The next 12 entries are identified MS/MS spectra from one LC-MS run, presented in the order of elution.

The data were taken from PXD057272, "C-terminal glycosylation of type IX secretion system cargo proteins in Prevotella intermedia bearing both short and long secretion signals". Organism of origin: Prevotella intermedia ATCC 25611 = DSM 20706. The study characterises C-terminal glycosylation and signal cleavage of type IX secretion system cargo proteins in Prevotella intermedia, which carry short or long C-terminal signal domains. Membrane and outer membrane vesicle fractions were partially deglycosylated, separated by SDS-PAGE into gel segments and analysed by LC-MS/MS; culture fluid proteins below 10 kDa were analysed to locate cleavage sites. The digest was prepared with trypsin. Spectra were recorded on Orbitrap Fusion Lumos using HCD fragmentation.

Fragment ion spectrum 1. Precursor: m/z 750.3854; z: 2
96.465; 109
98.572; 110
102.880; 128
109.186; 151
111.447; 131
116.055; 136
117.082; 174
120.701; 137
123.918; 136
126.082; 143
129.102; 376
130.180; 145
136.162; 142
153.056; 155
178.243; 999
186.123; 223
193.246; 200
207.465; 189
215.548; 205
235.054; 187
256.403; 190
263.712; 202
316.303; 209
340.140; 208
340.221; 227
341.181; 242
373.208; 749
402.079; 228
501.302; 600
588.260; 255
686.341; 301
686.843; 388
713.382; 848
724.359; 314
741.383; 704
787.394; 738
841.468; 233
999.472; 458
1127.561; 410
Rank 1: GKGTDEAKPDKPEK
Confidence: strong, 90%
Peak annotations:
129.10	y1-H2O
186.12	b2
341.18	internal KPD
373.21	y3
501.30	y4
588.26	b6
713.38	y6
741.38	precursor-H2O++
787.39	b8
999.47	b10
1127.56	b11

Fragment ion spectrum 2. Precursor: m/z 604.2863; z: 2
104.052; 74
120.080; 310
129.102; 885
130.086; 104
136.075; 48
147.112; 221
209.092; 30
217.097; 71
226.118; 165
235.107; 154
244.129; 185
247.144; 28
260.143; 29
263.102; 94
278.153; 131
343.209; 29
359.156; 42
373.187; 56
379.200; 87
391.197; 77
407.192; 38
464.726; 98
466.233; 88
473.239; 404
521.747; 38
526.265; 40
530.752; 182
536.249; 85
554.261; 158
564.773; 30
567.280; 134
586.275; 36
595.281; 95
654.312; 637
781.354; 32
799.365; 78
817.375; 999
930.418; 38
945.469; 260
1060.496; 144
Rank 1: FDKYSTSTMK
Confidence: very strong, 99%
Peak annotations:
104.05	imm M
120.08	imm F
129.10	y1-H2O
130.09	y1-NH3
136.08	imm Y
147.11	y1
235.11	a2
244.13	internal DK
260.14	y2-H2O
263.10	b2
278.15	y2
373.19	b3-H2O
379.20	y3
391.20	b3
407.19	internal DKY
464.73	y8-NH3++
466.23	y4
473.24	y8++
521.75	y9-H2O++
526.27	a4
530.75	y9++
536.25	b4-H2O
554.26	b4
567.28	y5
595.28	precursor-H2O++
654.31	y6
799.37	y7-H2O
817.38	y7
930.42	b8
945.47	y8
1060.50	y9

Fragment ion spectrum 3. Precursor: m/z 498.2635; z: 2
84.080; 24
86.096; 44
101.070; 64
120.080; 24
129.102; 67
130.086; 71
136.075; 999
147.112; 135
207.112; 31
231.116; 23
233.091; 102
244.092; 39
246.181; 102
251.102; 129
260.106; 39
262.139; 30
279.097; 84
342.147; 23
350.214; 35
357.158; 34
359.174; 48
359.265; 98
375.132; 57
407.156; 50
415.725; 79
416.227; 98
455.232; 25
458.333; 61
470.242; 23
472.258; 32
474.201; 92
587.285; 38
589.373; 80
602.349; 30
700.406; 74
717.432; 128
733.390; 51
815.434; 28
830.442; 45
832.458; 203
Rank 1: YDQMVIVK
Confidence: very strong, 99%
Peak annotations:
84.08	imm K-NH3
86.10	imm L/I
101.07	imm Q
129.10	y1-H2O
130.09	y1-NH3
136.08	imm Y
147.11	y1
231.12	internal MV
244.09	internal DQ
246.18	y2
251.10	a2
260.11	internal QM
279.10	b2
359.17	internal QMV
359.27	y3
375.13	internal DQM
407.16	b3
458.33	y4
472.26	internal QMVI
474.20	internal DQMV
589.37	y5
700.41	y6-NH3
717.43	y6
815.43	y7-NH3
832.46	y7

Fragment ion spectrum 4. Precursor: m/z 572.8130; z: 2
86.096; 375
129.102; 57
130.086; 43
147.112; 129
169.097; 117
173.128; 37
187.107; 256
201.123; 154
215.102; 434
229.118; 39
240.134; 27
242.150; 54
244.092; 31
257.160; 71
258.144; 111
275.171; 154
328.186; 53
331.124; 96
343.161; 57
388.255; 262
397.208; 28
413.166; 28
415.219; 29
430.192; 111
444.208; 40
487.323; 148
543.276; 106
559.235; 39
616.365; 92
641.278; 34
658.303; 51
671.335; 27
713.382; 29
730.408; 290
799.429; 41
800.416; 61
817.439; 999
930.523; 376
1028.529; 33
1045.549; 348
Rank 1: VDISNEVLQK
Confidence: very strong, 99%
Peak annotations:
86.10	imm L/I
129.10	y1-H2O
130.09	y1-NH3
147.11	y1
173.13	internal IS-CO
187.11	a2
201.12	internal IS
215.10	b2
229.12	internal DI
242.15	internal LQ
244.09	internal NE
257.16	y2-H2O
258.14	y2-NH3
275.17	y2
328.19	b3
331.12	internal SNE
343.16	internal NEV
388.26	y3
397.21	b4-H2O
415.22	b4
430.19	internal DISN
444.21	internal ISNE
487.32	y4
616.37	y5
641.28	b6-NH3
658.30	b6
713.38	y6-NH3
730.41	y6
799.43	y7-H2O
800.42	y7-NH3
817.44	y7
930.52	y8
1028.53	y9-NH3
1045.55	y9

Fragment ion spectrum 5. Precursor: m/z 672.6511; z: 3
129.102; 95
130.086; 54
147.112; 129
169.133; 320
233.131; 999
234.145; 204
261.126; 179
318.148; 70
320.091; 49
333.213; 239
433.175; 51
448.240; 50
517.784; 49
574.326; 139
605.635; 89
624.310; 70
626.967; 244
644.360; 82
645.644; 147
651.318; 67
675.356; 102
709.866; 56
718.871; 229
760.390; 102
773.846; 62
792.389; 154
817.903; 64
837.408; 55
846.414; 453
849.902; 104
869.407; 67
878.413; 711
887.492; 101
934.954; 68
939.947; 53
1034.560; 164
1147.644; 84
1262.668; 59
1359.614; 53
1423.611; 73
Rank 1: M(+15.99)IGDM(+15.99)SSDIFSRPVDVSK
Confidence: very strong, 99%
Peak annotations:
129.10	y1-H2O
130.09	y1-NH3
147.11	y1
233.13	a2
234.15	y2
261.13	b2
318.15	b3
320.09	internal GDM(+15.99)
333.21	y3
433.18	b4
448.24	y4
517.78	y9++
574.33	y10++
644.36	y6
651.32	precursor-CH4SO+++
675.36	y12++
709.87	y13-H2O++
718.87	y13++
760.39	y14-CH4SO++
792.39	y14++
817.90	y15-CH4SO++
846.41	y16-CH4SO++
849.90	y15++
869.41	y16-H2O++
878.41	y16++
887.49	y8
934.95	y17++
1034.56	y9
1147.64	y10
1262.67	y11

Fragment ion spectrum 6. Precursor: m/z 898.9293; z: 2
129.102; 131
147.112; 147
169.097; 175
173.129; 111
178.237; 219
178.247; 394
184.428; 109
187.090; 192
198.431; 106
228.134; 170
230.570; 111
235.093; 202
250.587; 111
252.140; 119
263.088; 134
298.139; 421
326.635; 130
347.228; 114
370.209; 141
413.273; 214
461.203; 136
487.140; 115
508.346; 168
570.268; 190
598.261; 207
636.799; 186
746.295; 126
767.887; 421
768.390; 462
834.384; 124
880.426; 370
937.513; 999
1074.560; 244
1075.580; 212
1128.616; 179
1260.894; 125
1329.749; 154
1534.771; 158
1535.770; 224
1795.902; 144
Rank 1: MMPAEYHPAFFQTVK
Confidence: strong, 90%
Peak annotations:
129.10	y1-H2O
147.11	y1
235.09	a2
263.09	b2
298.14	internal PAE
347.23	y3
461.20	internal PAEY
598.26	internal PAEYH
767.89	y13++
768.39	y13++ isotope
937.51	y8
1534.77	y13
1535.77	y13 isotope

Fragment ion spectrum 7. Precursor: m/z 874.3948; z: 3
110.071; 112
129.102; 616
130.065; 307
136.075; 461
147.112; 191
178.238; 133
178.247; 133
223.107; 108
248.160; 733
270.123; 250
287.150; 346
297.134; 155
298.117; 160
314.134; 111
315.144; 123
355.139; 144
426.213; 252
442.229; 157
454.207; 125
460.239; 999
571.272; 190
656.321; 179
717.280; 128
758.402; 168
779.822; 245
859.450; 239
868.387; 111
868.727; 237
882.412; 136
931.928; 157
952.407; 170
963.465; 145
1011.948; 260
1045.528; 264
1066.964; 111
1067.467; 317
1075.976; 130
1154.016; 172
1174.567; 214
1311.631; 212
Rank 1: QWGVQC(+57.02)TGEYTHEWTGLQPDTK
Confidence: very strong, 99%
Peak annotations:
110.07	imm H
129.10	y1-H2O
136.08	imm Y
147.11	y1
248.16	y2
287.15	a2
297.13	b2-H2O
298.12	b2-NH3
314.13	internal PDT
315.14	b2
355.14	b3-NH3
442.23	y4-H2O
454.21	b4-NH3
460.24	y4
571.27	y5-NH3
656.32	y11++
758.40	y7
779.82	b13-H2O++
859.45	y8
868.39	precursor-H2O+++
868.73	precursor-H2O+++ isotope
931.93	y16++
1011.95	y17++
1045.53	y9
1066.96	y18-H2O++
1067.47	y18-NH3++
1075.98	y18++
1154.02	y20++
1174.57	y10
1311.63	y11

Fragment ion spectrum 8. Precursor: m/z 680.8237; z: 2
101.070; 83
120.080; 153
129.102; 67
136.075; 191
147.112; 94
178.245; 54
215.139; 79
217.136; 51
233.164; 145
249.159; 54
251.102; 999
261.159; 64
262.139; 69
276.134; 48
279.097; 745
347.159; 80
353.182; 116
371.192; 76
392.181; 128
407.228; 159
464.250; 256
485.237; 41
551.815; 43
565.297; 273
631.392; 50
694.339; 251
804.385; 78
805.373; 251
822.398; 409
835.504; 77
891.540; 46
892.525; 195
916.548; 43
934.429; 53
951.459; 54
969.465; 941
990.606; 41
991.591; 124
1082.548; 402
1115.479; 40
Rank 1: DYLFQETGPYK
Confidence: very strong, 99%
Peak annotations:
101.07	imm Q
120.08	imm F
129.10	y1-H2O
136.08	imm Y
147.11	y1
233.16	internal LF-CO
251.10	a2
261.16	internal LF
276.13	internal FQ
279.10	b2
392.18	b3
407.23	y3
464.25	y4
485.24	y8++
565.30	y5
694.34	y6
804.39	y7-H2O
805.37	y7-NH3
822.40	y7
951.46	y8-H2O
969.47	y8
1082.55	y9

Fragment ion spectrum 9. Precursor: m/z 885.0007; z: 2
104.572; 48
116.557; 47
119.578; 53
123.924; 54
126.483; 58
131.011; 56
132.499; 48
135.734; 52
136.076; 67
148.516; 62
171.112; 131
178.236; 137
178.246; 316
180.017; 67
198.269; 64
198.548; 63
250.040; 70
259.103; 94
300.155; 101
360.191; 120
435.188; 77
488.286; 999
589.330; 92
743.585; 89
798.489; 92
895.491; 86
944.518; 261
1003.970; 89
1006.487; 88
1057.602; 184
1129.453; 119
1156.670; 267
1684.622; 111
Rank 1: GIASNGIVIGNALTPPFK
Confidence: strong, 90%
Peak annotations:
171.11	b2
259.10	internal SNG
488.29	y4
589.33	y5
944.52	y9
1057.60	y10
1156.67	y11

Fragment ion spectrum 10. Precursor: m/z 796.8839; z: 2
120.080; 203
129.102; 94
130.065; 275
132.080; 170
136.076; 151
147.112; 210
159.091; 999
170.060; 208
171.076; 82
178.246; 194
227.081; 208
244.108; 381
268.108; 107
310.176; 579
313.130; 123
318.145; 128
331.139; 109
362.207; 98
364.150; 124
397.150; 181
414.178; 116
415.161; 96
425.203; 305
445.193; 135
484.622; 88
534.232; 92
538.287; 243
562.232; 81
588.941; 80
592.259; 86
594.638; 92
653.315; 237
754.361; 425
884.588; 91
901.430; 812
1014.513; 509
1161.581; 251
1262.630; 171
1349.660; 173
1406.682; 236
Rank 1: WGSTFLFTDIDYK
Confidence: very strong, 99%
Peak annotations:
120.08	imm F
129.10	y1-H2O
136.08	imm Y
147.11	y1
159.09	imm W
244.11	b2
310.18	y2
313.13	b3-H2O
331.14	b3
362.21	internal TFL
364.15	internal FTD
414.18	b4-H2O
425.20	y3
445.19	internal TDID
538.29	y4
653.32	y5
754.36	y6
901.43	y7
1014.51	y8
1161.58	y9
1262.63	y10
1349.66	y11
1406.68	y12

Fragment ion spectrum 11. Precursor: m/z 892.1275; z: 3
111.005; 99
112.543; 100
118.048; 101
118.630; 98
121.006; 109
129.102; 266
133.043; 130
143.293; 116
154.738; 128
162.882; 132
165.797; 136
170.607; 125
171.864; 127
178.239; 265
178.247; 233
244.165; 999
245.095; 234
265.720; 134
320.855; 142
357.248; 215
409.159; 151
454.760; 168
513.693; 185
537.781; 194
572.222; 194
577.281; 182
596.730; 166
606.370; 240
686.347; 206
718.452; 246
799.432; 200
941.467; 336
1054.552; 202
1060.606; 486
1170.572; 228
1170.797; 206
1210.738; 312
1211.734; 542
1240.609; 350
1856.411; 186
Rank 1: KLDLDNNQLDAC(+57.02)TINDILFTIPK
Confidence: strong, 90%
Peak annotations:
129.10	y1-H2O
133.04	imm C(cam)
244.17	y2
357.25	y3
718.45	y6
941.47	b8
1054.55	b9
1060.61	y9
1240.61	b11

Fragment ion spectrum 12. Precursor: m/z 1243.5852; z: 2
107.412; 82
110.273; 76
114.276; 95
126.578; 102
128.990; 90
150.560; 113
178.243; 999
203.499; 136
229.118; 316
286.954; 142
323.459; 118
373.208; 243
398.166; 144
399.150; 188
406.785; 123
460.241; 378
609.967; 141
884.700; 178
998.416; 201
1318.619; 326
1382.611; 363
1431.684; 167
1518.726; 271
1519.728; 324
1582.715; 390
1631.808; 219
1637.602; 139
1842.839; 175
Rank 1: VEANTEFISIAEAIDM(+15.99)FESPEK
Confidence: strong, 90%
Peak annotations:
229.12	b2
373.21	y3
460.24	y4
998.42	y8
1318.62	y12-CH4SO
1382.61	y12
1518.73	y14-CH4SO
1519.73	y14-CH4SO isotope
1582.72	y14
1631.81	y15-CH4SO